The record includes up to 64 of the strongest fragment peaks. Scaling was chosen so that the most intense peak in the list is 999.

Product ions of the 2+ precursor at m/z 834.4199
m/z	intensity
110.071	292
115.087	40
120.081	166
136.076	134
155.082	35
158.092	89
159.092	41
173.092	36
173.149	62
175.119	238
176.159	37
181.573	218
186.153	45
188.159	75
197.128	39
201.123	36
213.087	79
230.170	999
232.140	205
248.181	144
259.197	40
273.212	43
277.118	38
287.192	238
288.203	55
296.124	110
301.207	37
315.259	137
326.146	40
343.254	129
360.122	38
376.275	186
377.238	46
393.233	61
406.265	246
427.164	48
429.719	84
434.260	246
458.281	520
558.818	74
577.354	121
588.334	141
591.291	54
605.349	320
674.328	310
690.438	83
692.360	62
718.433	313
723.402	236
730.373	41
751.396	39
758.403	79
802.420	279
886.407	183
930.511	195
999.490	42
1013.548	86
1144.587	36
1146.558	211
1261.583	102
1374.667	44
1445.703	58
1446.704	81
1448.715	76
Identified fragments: 175.119 (y1 +R), 232.140 (y2 +G), 591.291 (y5 +MVE), 343.254 (b1 +[TMT6plex]-L), 458.281 (b2 +D), 605.349 (b3 +F), 718.433 (b4 +L), 930.511 (b6 +PD), 158.092 (y1-NH3), 674.328 (y6-CH4SO), 886.407 (y8-CH4SO), 999.490 (y9-CH4SO), 1146.558 (y10-CH4SO), 1261.583 (y11-CH4SO), 1013.548 (b7-CH4SO), 1144.587 (b8-CH4SO), 315.259 (a1), 577.354 (a3), 690.438 (a4), 802.420 (p-CH4SO^2), 360.122 (internal PDM[Oxidation]), 120.081 (immonium F), 230.170 (tag ion)
Putative peptide: [TMT6plex]-LDFLPDM[Oxidation]MVEGR (confidence 90%) / [TMT6plex]-LDFLPDMM[Oxidation]VEGR (confidence 5%)
Too few site-determining ions to place the modification firmly.
Calculated mass: 1666.8262 Da; Mass error: -0.5 ppm; Backbone bonds with an ion: 8 of 11; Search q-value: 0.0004; Protein's organism: Mus musculus; Measured neutral mass: 1666.825 Da; Stretches of unproven order: P5-D6, M8-E10

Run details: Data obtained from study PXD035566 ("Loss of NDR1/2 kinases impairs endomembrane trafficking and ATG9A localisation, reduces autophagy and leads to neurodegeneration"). The sample was obtained from Mus musculus. Recorded for this sample: strain: C57BL/6J background; material: hippocampus; time: postnatal day 20; extract: total proteome (phospho-enrichment flow-through), high-pH reversed-phase fraction; tmt mix: 5 control and 5 Ndr1/2 double knockout hippocampi; fraction: high-pH fraction 4. Digestion of the proteins employed trypsin. The fragmentation method was HCD, and the measurements were made on Orbitrap Eclipse.